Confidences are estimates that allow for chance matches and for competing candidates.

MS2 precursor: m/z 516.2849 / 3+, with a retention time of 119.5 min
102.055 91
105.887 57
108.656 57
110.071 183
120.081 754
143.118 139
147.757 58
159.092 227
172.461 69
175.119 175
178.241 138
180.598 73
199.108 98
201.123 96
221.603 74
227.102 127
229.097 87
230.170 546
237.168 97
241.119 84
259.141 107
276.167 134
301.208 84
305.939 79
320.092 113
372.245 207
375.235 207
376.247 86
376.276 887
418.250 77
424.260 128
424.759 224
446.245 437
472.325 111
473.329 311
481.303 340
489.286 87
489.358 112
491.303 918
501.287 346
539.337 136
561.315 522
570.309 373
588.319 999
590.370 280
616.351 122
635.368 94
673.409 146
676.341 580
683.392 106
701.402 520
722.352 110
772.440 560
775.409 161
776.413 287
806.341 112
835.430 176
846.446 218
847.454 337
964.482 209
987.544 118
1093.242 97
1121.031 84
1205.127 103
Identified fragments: b4+ (588.32), y5+ (676.34), b6+ (772.44), intact tag (230.17), y4+ (561.32), b5+ (701.40), b4-H2O+ (570.31), b3+ (501.29), immonium W (159.09), y7+ (846.45), y3+ (375.24), b2+ (372.25), y1+ (175.12), y6+ (775.41), a5+ (673.41), y2+ (276.17), y2-NH3+ (259.14), b5-H2O+ (683.39), immonium E (102.06), b1+ (301.21)
Call: (tmt)-AAESLAVDWVTR (confidence 99%)
Mods: a TMT 6/10/11-plex tag on the N-terminus
Monoisotopic mass: 1545.8354 Da
Explained intensity: 43%
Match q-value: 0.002
Protein match: EGF-like domain-containing protein (LRP2, A0ABI8A380)
Position in protein: 3271-3282
Organism: Felis catus
Peptide ends: one end was not made by the enzyme
Residues whose order the peaks leave open: none

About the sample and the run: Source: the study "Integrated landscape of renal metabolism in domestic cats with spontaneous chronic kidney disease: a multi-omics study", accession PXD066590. The sample is from Felis catus. The sample: material: kidney medulla. Proteins were subjected to digestion with trypsin. Data acquired on Orbitrap Fusion Lumos.